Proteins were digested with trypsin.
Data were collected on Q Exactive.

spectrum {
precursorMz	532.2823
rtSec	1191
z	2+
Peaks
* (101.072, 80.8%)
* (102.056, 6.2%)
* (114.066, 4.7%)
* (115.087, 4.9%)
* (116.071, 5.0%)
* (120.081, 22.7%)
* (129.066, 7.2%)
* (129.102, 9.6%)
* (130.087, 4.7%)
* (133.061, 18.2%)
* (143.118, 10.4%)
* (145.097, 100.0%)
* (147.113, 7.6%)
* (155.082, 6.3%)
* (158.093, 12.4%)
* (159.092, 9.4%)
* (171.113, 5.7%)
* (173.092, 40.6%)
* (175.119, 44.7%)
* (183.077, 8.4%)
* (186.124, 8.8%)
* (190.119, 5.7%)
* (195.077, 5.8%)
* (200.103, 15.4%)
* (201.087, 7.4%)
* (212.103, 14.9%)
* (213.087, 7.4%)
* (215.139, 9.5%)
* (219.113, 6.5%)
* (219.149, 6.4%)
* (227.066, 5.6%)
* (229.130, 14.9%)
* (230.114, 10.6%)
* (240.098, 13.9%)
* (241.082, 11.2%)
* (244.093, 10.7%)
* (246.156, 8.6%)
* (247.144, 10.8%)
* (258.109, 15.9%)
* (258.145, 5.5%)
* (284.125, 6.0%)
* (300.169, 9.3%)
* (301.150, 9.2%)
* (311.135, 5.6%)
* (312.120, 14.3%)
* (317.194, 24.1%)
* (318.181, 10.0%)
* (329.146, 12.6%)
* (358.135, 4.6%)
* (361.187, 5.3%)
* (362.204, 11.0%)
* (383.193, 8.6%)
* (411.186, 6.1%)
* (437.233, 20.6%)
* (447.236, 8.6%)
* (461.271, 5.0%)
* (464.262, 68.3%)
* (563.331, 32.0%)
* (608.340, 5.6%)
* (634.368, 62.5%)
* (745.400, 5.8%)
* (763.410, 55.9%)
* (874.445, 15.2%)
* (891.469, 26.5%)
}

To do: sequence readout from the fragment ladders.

Taking the precursor at m/z 532.2823 with its charge of 2+, we get a neutral mass of 1062.550 Da.

y series, C-terminal residue first, counted from water plus a proton (19.018):
y1 175.119: +156.101 = R
y2 246.156: +71.037 = A
y3 317.194: +71.038 = A
y4 464.262: +147.068 = F
y5 563.331: +99.069 = V
y6 634.368: +71.037 = A
y7 763.410: +129.042 = E
y8 891.469: +128.059 = Q
Gap from the last y ion to MH+: 172.09 = a gap that fits A + T (order open)

Take a proton (1.007) as the start and read the b series from the N-terminus:
b2 173.092: +172.085 = a gap that fits A + T (order open)
b3 301.150: +128.058 = Q

Result: <172.085>QEAVFAAR, incomplete where a mass is shown.

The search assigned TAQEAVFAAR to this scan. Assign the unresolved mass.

TA weighs 172.085, for the gap of 172.085.
Peptide mass: 1062.546 Da (calculated).

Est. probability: 99%
Peak assignments:
  145.097 a2
  101.072 Q immonium
  464.262 y4
  634.368 y6
  763.410 y7
  175.119 y1
  173.092 b2
  563.331 y5
  891.469 y8
  317.194 y3
  120.081 F immonium
  437.233 y8-H2O++
  258.109 internal-QE
  200.103 internal-AQ
  874.445 y8-NH3
  229.130 y2-NH3
  240.098 internal-QE-H2O
  329.146 internal-AQE
  158.093 y1-NH3
  247.144 internal-VF
  230.114 internal-QE-CO
  143.118 internal-AV-CO
  318.181 internal-AVF
  300.169 y3-NH3
  301.150 b3
  447.236 y4-NH3
  246.156 y2
  183.077 internal-EA-H2O
  201.087 internal-EA
  219.113 internal-FA
  219.149 internal-VF-CO
  155.082 b2-H2O
  102.056 E immonium
  284.125 b3-NH3
  745.400 y7-H2O
  171.113 internal-AV
  311.135 internal-AQE-H2O
Apparently also in the isolation window: DQNVFVSQK/2 at m/z 532.77, with y1 147.113, b2 244.093, b3 358.135, y3 362.204, y4 461.271, y5 608.340